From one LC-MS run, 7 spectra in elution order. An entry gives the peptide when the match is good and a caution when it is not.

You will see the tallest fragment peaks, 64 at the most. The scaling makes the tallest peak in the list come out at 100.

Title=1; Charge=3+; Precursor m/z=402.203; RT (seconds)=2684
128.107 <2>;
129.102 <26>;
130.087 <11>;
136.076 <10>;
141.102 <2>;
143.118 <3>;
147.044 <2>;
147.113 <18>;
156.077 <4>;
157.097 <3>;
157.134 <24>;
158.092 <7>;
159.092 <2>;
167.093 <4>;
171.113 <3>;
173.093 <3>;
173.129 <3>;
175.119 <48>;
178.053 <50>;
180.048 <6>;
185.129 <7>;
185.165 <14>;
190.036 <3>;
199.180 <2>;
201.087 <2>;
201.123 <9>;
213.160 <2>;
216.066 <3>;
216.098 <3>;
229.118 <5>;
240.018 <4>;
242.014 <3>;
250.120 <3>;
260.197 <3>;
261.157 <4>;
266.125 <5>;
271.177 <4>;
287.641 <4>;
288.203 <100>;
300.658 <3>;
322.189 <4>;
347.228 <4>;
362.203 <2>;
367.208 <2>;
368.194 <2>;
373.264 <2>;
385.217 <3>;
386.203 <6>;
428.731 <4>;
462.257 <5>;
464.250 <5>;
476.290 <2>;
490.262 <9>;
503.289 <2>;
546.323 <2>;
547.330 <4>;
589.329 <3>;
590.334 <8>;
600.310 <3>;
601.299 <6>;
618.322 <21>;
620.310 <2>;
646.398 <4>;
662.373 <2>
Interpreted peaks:
147.113	y(1)
260.197	y(2)
347.228	y(3)
462.257	y(4)
662.373	y(6)
428.731	y(7)++
464.250	y(8)++
129.102	y(1)-H2O
130.087	y(1)-NH3
250.120	a(2)
136.076	immonium Y
Top candidate: NYAH[+57.0215]SLDSIK [0.40]
Observed mass: 1203.587 Da

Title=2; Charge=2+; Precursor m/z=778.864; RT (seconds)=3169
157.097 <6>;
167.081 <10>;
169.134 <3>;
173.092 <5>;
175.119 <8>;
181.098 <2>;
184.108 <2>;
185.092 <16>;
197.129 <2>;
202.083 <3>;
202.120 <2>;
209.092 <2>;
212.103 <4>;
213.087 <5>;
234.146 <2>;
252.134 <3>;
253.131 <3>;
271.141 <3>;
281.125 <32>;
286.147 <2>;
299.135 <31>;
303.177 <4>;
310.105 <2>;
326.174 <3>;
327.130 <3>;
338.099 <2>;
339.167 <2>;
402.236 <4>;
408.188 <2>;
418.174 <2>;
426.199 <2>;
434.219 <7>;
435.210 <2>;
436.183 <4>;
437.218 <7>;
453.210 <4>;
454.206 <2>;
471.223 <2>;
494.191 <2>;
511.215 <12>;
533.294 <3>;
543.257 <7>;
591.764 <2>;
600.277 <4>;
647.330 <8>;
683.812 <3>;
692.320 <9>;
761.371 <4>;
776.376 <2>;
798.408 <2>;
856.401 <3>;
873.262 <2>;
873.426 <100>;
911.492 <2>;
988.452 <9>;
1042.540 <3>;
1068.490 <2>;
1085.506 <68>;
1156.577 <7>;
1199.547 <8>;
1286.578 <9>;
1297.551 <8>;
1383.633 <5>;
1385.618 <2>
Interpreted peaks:
175.119	y(1)
303.177	y(2)
434.219	y(3)
647.330	y(5)
776.376	y(6)
873.426	y(7)
437.218	y(7)++
988.452	y(8)
1085.506	y(9)
543.257	y(9)++
1199.547	y(10)
600.277	y(10)++
1286.578	y(11)
1383.633	y(12)
692.320	y(12)++
173.092	b(2)
471.223	b(5)
856.401	y(7)-NH3
591.764	y(10)-NH3++
683.812	y(12)-NH3++
252.134	b(3)-H2O
339.167	b(4)-H2O
453.210	b(5)-H2O
157.097	internal PS-CO
167.081	internal PS-H2O
184.108	internal NP-CO
185.092	internal PS
202.083	internal SN
212.103	internal NP
213.087	internal PD
281.125	internal PSN-H2O
299.135	internal PSN
327.130	internal NPD
511.215	internal PSNPD
Top candidate: ATPSNPDPENVMQR selected as M+1 [0.99]
Modifications: none; Observed mass: 1555.713 Da (M+1 peak); Order taken from the database: A1-T2, N10-V11

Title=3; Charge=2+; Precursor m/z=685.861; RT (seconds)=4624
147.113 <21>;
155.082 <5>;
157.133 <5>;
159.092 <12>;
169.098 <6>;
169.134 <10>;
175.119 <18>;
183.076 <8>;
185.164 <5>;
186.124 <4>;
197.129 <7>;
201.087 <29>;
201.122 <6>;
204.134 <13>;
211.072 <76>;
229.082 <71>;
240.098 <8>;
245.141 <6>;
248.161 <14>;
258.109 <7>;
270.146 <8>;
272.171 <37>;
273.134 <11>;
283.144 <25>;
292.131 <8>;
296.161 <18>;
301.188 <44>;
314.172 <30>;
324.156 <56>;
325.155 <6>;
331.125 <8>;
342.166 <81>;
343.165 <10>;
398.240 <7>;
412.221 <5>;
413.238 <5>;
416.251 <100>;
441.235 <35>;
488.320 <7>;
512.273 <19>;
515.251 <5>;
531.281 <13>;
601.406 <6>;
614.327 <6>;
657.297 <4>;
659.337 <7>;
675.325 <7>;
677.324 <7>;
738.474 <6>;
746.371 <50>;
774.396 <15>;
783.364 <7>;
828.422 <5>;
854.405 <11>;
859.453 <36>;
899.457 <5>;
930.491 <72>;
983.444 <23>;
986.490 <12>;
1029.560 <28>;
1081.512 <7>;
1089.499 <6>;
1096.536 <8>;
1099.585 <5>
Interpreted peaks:
147.113	y(1)
248.161	y(2)
416.251	y(4)
531.281	y(5)
659.337	y(6)
746.371	y(7)
859.453	y(8)
930.491	y(9)
1029.560	y(10)
229.082	b(2)
342.166	b(3)
441.235	b(4)
512.273	b(5)
301.188	y(3)-H2O
398.240	y(4)-H2O
211.072	b(2)-H2O
324.156	b(3)-H2O
201.087	a(2)
314.172	a(3)
413.238	a(4)
169.098	internal PA
201.122	internal SL
270.146	internal PAT
331.125	internal SQD
Top candidate: [+26.0157]-DSLVAISQDPATK [0.90]
Modifications: an acetaldehyde adduct on the N-terminus; Observed mass: 1369.707 Da; Order taken from the database: D1-S2, P10-A11

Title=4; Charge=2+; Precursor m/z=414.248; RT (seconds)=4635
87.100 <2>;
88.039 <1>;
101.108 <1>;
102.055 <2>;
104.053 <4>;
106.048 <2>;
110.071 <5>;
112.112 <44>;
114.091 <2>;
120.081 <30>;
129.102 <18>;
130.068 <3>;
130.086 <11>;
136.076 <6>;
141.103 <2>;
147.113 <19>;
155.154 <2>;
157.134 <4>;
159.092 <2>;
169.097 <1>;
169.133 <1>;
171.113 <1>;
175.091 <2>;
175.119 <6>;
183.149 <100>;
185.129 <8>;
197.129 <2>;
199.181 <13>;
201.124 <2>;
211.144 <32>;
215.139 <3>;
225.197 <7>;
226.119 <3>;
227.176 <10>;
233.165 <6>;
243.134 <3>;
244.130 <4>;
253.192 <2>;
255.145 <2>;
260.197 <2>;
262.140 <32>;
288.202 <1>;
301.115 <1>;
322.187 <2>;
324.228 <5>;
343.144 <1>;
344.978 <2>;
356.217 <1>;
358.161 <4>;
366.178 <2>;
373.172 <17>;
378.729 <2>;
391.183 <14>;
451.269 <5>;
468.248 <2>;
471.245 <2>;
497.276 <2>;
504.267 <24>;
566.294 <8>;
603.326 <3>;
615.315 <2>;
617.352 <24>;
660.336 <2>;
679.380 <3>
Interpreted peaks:
147.113	y(1)
262.140	y(2)
391.183	y(3)
504.267	y(4)
617.352	y(5)
211.144	b(2)
324.228	b(3)
129.102	y(1)-H2O
130.086	y(1)-NH3
244.130	y(2)-H2O
373.172	y(3)-H2O
183.149	a(2)
199.181	internal LI-CO
215.139	internal LE-CO
227.176	internal LI
243.134	internal LE
356.217	internal ILE
358.161	internal LED
471.245	internal ILED
88.039	immonium D
101.108	immonium K
102.055	immonium E
Top candidate: [+26.0157]-ALILEDK [0.85]
Modifications: an acetaldehyde adduct on the N-terminus; Observed mass: 826.481 Da; Order taken from the database: A1-L2

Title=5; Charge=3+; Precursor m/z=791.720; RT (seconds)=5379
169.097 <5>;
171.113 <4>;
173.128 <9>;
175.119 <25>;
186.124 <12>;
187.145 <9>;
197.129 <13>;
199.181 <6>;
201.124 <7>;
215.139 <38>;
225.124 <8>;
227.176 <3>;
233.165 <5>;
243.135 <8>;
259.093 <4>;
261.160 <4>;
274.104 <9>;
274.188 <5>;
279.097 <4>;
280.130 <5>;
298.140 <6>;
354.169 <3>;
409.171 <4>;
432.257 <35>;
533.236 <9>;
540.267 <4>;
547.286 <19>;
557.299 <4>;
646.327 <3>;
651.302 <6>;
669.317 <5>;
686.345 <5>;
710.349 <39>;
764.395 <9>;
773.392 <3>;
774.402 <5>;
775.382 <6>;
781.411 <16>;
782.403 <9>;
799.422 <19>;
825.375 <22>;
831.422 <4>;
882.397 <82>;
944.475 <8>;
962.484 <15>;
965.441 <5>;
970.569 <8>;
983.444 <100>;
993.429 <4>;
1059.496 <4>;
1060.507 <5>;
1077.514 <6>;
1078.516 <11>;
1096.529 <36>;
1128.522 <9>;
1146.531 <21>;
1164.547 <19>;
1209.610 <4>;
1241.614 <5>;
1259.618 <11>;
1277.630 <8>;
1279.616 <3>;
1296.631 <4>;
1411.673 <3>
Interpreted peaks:
175.119	y(1)
274.188	y(2)
432.257	y(4)
547.286	y(5)
710.349	y(6)
825.375	y(7)
882.397	y(8)
983.444	y(9)
1096.529	y(10)
1209.610	y(11)
243.135	b(2)
1077.514	b(8)
1164.547	b(9)
1277.630	b(10)
965.441	y(9)-H2O
1078.516	y(10)-H2O
1279.616	y(12)-NH3
225.124	b(2)-H2O
354.169	b(3)-H2O
669.317	b(5)-H2O
1059.496	b(8)-H2O
1146.531	b(9)-H2O
1259.618	b(10)-H2O
215.139	a(2)
171.113	internal AV
173.128	internal SI-CO
199.181	internal IL-CO
201.124	internal SI
227.176	internal IL
259.093	internal EE
274.104	internal TGD
279.097	internal DY
1060.507	b(8)-H2O isotope
Top candidate: ELEEK[+58.0055]LYNSILTGDYDSAVR [0.70]
Observed mass: 2372.138 Da

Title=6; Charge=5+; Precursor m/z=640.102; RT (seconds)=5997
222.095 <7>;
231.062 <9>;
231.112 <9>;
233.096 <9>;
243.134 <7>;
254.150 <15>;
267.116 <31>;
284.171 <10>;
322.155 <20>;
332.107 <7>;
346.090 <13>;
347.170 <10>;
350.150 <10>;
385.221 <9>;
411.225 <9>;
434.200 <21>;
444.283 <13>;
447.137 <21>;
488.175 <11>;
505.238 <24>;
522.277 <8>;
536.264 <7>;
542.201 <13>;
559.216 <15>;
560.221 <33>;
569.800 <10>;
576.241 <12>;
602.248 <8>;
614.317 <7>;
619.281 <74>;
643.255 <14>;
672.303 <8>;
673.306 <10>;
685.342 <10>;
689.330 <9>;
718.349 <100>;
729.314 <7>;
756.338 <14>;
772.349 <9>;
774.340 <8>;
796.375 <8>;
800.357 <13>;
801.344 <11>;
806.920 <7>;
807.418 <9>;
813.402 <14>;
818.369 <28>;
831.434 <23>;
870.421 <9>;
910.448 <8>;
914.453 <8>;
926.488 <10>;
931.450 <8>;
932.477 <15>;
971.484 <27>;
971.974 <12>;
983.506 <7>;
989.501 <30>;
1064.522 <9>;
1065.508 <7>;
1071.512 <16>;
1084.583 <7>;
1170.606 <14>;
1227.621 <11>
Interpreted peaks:
284.171	y(2)
385.221	y(3)
522.277	y(4)
685.342	y(5)
813.402	y(6)
926.488	y(7)
1170.606	y(9)
807.418	y(12)++
914.453	y(14)++
971.974	y(15)++
560.221	b(5)
673.306	b(6)
796.375	y(6)-NH3
756.338	b(7)-H2O
332.107	internal TDD
346.090	internal DDD
447.137	internal TDDD
Top candidate: ITDDDLTMYWDDVK[+58.0055]EQPFLQYHTHK [0.35]
Observed mass: 3195.474 Da

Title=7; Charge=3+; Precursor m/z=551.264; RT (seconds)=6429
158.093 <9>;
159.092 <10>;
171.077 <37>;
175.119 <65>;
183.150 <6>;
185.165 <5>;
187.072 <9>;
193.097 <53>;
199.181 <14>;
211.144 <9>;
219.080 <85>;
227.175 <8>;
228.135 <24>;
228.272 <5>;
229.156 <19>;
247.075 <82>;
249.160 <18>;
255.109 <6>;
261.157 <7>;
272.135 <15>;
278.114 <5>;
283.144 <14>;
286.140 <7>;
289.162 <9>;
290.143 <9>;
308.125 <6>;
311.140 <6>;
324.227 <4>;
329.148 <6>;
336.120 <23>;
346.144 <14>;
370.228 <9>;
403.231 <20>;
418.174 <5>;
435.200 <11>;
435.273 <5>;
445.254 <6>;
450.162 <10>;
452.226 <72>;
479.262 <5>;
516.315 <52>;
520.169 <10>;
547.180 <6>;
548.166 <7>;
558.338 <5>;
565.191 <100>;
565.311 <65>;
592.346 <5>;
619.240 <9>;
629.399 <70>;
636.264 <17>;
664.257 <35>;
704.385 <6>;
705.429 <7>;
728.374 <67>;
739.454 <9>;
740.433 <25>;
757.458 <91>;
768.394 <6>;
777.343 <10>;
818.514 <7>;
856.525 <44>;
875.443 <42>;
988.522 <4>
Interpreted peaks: none made
Top candidate: none found
Observed mass: 1650.770 Da

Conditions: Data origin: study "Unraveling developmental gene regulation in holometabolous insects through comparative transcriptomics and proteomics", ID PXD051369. The material is from Bombyx mori. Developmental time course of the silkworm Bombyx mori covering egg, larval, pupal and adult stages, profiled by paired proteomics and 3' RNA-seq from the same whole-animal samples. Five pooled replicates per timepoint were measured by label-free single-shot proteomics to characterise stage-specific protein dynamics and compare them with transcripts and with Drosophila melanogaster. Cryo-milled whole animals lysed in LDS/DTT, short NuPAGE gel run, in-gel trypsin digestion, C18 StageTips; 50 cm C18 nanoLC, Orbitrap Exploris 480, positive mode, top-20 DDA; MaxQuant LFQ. Sample details: material: whole animal; time: egg, freshly laid (white); stage: egg. Protease for the digest: trypsin. Fragmentation was carried out by HCD, with Orbitrap Exploris 480 as the instrument.